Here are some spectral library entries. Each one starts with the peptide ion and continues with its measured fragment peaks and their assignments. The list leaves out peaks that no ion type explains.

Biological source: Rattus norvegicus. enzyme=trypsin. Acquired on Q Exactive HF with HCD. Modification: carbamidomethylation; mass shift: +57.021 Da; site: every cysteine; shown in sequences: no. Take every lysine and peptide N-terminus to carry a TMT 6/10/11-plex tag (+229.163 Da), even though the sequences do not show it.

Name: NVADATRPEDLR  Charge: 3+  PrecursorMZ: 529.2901
112.088 (Intensität 102) = imm(R-NH3),
158.093 (Intensität 125) = y1-NH3+,
175.119 (Intensität 413) = y1+,
230.170 (Intensität 439) = whole tag,
288.203 (Intensität 1000) = y2+,
443.282 (Intensität 59) = b2+,
479.261 (Intensität 166) = b7++,
629.343 (Intensität 296) = b4+,
649.833 (Intensität 772) = b10++,
700.377 (Intensität 62) = b5+
Reliability: secure, 99%

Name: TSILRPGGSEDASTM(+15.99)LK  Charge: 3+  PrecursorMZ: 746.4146
230.170 (Intensität 69) = whole tag,
331.218 (Intensität 12) = b1+,
376.276 (Intensität 48) = y1+,
400.763 (Intensität 23) = b5++,
489.360 (Intensität 23) = y2+,
531.336 (Intensität 11) = b3+,
572.394 (Intensität 11) = y3-CH4SO+,
614.349 (Intensität 18) = b10++,
644.423 (Intensität 11) = b4+,
671.863 (Intensität 133) = b11++,
707.385 (Intensität 20) = b12++,
725.082 (Intensität 1000) = p-CH4SO+++,
740.410 (Intensität 46) = p-H2O+++,
783.495 (Intensität 26) = b5-NH3+,
831.518 (Intensität 37) = y6-CH4SO+,
874.945 (Intensität 12) = b15++,
895.515 (Intensität 28) = y6+
Reliability: secure, 99%

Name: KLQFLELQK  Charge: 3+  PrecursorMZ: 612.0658
101.072 (Intensität 122) = imm(Q),
102.056 (Intensität 184) = imm(E),
120.081 (Intensität 497) = imm(F),
230.171 (Intensität 806) = whole tag,
376.276 (Intensität 1000) = y1+,
414.790 (Intensität 330) = b3++,
488.325 (Intensität 299) = b4++,
504.336 (Intensität 242) = y2+,
544.867 (Intensität 206) = b5++,
609.388 (Intensität 432) = b6++,
617.424 (Intensität 238) = y3+,
665.933 (Intensität 121) = b7++,
746.467 (Intensität 249) = y4+,
859.546 (Intensität 120) = y5+,
1006.613 (Intensität 74) = y6+
Reliability: secure, 98%